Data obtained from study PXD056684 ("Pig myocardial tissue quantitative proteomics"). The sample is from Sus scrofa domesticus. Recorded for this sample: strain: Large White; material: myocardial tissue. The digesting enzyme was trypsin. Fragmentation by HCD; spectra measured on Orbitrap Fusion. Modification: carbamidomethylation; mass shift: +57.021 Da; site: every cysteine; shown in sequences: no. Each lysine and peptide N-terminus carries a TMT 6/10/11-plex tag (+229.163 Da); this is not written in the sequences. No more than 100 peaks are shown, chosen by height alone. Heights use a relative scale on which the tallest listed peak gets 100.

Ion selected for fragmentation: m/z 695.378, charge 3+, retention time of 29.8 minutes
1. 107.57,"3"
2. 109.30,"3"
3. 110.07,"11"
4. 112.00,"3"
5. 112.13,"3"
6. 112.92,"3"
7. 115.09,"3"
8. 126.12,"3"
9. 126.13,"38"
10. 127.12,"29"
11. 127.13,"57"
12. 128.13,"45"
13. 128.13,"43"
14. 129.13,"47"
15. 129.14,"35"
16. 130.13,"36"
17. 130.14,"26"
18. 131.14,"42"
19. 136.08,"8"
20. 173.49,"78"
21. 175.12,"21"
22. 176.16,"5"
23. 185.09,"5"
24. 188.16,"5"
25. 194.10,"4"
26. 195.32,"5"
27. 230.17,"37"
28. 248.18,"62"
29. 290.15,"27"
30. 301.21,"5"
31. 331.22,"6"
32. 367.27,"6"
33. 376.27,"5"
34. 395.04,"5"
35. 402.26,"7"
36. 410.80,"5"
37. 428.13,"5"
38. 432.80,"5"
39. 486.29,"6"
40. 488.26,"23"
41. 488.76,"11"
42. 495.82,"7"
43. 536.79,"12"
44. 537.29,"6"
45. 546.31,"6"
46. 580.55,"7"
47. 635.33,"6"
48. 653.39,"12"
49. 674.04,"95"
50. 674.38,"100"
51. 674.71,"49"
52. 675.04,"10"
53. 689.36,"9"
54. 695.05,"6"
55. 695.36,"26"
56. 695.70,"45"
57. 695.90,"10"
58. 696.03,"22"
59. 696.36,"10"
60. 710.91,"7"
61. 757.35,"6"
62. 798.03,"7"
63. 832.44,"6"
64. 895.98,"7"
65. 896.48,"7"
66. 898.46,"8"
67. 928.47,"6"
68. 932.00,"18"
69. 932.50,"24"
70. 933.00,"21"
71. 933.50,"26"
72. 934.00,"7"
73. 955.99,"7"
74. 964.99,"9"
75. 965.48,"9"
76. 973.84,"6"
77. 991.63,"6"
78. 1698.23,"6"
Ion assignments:
  126.12 reporter
  126.13 reporter
  127.12 reporter
  127.13 reporter
  128.13 reporter
  128.13 reporter
  129.13 reporter
  129.14 reporter
  130.13 reporter
  130.14 reporter
  131.14 reporter
  230.17 whole tag
  331.22 b1
  367.27 y2^2
  376.27 y1
  402.26 b2
  495.82 y5^2
  653.39 y8^2
  674.04 precursor-CH4SO^3
  674.38 precursor-CH4SO^3 iso1
  674.71 precursor-CH4SO^3 iso2
  675.04 precursor-CH4SO^3 iso3
  689.36 precursor-H2O^3
  710.91 y9^2
Best hit: TAM[+15.9949]DDSEVAGEKK (probable)
Modifications: oxidation on M3; Formula: C79[13C]12H153N18[15N]3O31S; Explained intensity: 53%; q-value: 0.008; Residues whose order the peaks leave open: M3-D4, S6-V8, A9-E11